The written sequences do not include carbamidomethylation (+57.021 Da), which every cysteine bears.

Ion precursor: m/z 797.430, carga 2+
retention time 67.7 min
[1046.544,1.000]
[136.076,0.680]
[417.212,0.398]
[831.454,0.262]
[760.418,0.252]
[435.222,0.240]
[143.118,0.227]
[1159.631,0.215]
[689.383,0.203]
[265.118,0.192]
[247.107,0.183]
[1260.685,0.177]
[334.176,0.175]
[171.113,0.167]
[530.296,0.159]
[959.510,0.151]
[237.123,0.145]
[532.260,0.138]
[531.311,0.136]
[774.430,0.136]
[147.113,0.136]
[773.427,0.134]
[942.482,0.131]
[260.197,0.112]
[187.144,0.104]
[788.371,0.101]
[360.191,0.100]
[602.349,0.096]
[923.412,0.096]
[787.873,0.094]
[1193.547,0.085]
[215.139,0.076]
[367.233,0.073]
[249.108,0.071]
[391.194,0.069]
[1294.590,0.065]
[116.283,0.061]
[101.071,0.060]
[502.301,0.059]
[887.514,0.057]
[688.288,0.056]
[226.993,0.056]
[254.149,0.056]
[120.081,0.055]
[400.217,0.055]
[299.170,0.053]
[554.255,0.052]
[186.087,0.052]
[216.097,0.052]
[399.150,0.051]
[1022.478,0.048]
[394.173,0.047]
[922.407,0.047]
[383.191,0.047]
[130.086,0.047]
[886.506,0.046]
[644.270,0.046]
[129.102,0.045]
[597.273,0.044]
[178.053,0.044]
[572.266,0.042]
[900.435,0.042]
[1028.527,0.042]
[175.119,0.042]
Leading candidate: GIYTISQAASAGDVIK
Estimated confidence: 99%
Competing matches: none in contention
Calculated monoisotopic mass: 1592.8410 Da | Intensity explained: 72% | Neutral mass: 1592.845 Da | Cleavage: one end was not made by the enzyme | Residues whose order the peaks leave open: G1-I2, G12-V14
Ions assigned:
[1046.544,1.000] [y11]
[136.076,0.680] [Y immonium]
[417.212,0.398] [b4-H2O]
[831.454,0.262] [y9]
[760.418,0.252] [y8]
[435.222,0.240] [b4]
[143.118,0.227] [a2]
[1159.631,0.215] [y12]
[689.383,0.203] [y7]
[265.118,0.192] [internal-YT]
[247.107,0.183] [internal-YT-H2O]
[1260.685,0.177] [y13]
[334.176,0.175] [b3]
[171.113,0.167] [b2]
[530.296,0.159] [b5-H2O]
[959.510,0.151] [y10]
[237.123,0.145] [internal-YT-CO]
[532.260,0.138] [unassigned]
[531.311,0.136] [y5]
[774.430,0.136] [unassigned]
[147.113,0.136] [y1]
[773.427,0.134] [unassigned]
[942.482,0.131] [y10-NH3]
[260.197,0.112] [y2]
[187.144,0.104] [internal-TI-CO]
[788.371,0.101] [unassigned]
[360.191,0.100] [unassigned]
[602.349,0.096] [y6]
[923.412,0.096] [unassigned]
[787.873,0.094] [unassigned]
[1193.547,0.085] [unassigned]
[215.139,0.076] [internal-TI]
[367.233,0.073] [unassigned]
[249.108,0.071] [unassigned]
[391.194,0.069] [unassigned]
[1294.590,0.065] [unassigned]
[116.283,0.061] [unassigned]
[101.071,0.060] [Q immonium]
[502.301,0.059] [unassigned]
[887.514,0.057] [unassigned]
[688.288,0.056] [unassigned]
[226.993,0.056] [unassigned]
[254.149,0.056] [unassigned]
[120.081,0.055] [unassigned]
[400.217,0.055] [internal-ISQA]
[299.170,0.053] [unassigned]
[554.255,0.052] [unassigned]
[186.087,0.052] [unassigned]
[216.097,0.052] [internal-SQ]
[399.150,0.051] [unassigned]
[1022.478,0.048] [unassigned]
[394.173,0.047] [unassigned]
[922.407,0.047] [unassigned]
[383.191,0.047] [unassigned]
[130.086,0.047] [y1-NH3]
[886.506,0.046] [unassigned]
[644.270,0.046] [unassigned]
[129.102,0.045] [y1-H2O]
[597.273,0.044] [unassigned]
[178.053,0.044] [unassigned]
[572.266,0.042] [unassigned]
[900.435,0.042] [unassigned]
[1028.527,0.042] [y11-H2O]
[175.119,0.042] [unassigned]

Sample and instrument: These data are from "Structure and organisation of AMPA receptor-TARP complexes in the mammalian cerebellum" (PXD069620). This one is from Sus scrofa domesticus. Enzymatic digestion was performed using trypsin. Measured on Q Exactive Plus (HCD).